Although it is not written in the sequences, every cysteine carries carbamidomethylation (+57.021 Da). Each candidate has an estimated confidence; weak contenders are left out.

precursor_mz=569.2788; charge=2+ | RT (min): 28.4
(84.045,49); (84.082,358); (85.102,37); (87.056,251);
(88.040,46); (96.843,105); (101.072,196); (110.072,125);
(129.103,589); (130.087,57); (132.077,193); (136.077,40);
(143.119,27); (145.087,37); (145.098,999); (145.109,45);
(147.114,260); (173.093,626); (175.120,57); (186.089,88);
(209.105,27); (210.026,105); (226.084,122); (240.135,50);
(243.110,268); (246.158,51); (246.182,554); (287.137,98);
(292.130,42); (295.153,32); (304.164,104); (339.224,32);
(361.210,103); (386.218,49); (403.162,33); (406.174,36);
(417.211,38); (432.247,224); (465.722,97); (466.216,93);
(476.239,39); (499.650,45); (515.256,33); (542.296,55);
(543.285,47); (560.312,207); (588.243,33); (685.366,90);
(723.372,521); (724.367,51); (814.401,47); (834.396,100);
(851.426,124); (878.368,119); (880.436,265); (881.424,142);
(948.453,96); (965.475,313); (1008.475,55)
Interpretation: TANQYQADVK (firm, 99%)
Modified residues: none
Formula: C48H76N14O18
Monoisotopic mass: 1136.5462 Da
Backbone bonds with an ion: 8 of 9
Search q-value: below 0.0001
Observed mass: 1136.543 Da
Residues the ladder does not order: T1-A2
Peak labels: 84.045 = immonium Q-NH3, 84.082 = immonium K-NH3, 87.056 = immonium N, 88.040 = immonium D, 101.072 = immonium Q, 129.103 = y1-H2O, 130.087 = y1-NH3, 136.077 = immonium Y, 145.098 = a2, 147.114 = y1, 173.093 = b2, 186.089 = internal AN, 243.110 = internal NQ, 246.182 = y2, 287.137 = b3, 292.130 = internal QY, 361.210 = y3, 406.174 = internal NQY, 417.211 = y7-H2O++, 432.247 = y4, 542.296 = y5-H2O, 543.285 = y5-NH3, 560.312 = y5, 723.372 = y6, 834.396 = y7-NH3, 851.426 = y7, 948.453 = y8-NH3, 965.475 = y8

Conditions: Proteins were digested with trypsin. Which instrument? Q Exactive.